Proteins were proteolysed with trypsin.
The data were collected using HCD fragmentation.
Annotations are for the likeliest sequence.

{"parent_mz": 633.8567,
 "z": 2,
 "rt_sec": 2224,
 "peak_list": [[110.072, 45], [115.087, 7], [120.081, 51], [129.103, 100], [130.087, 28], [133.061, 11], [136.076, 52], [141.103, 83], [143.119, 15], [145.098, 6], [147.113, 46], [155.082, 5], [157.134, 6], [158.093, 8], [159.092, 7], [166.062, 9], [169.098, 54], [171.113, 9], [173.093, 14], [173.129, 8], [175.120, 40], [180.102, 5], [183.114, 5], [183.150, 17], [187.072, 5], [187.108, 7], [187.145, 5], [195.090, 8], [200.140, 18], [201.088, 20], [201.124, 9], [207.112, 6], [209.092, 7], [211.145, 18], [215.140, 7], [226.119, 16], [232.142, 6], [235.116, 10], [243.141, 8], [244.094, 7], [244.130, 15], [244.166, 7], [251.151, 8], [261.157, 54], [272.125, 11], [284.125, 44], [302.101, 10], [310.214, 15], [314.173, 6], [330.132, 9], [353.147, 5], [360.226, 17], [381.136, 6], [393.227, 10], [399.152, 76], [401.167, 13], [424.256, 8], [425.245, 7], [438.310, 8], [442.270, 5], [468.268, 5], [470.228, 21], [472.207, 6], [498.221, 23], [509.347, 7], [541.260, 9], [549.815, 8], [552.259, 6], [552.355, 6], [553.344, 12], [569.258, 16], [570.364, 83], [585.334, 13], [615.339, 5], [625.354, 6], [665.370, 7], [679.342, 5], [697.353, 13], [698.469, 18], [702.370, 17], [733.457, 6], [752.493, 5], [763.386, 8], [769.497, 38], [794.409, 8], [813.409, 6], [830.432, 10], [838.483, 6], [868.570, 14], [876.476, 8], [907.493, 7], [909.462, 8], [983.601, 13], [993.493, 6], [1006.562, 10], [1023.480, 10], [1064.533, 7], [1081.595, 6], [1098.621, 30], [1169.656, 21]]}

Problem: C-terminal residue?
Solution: Lysine, symbol K.

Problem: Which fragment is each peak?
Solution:
mz,ion
147.113,y1
261.157,y2
360.226,y3
570.364,y5
769.497,y7
868.570,y8
983.601,y9
1098.621,y10
549.815,y10++
1169.656,y11
585.334,y11++
169.098,b2
284.125,b3
399.152,b4
498.221,b5
569.258,b6
697.353,b7
794.409,b8
907.493,b9
1006.562,b10
129.103,y1-H2O
130.087,y1-NH3
244.130,y2-NH3
1081.595,y10-NH3
679.342,b7-H2O
141.103,a2
470.228,a5
541.260,a6
143.119,internal-VA-CO
171.113,internal-VA
183.150,internal-PL-CO
187.072,internal-AD
200.140,internal-AK
211.145,internal-PL
302.101,internal-ADD
310.214,internal-PLV
330.132,internal-DDV
401.167,internal-ADDV
424.256,internal-PLVN
438.310,internal-KPLV

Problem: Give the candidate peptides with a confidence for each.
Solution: PADDVAKPLVNK
Confidence in the match: high

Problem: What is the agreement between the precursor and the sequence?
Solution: The mass error is +0.7 ppm, as the calculated m/z is 633.8563.

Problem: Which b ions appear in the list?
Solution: b2, b3, b4, b5, b6, b7, b8, b9 and b10.

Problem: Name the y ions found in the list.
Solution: y1, y2, y3, y5, y7, y8, y9, y10 and y11.

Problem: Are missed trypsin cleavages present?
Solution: It has none.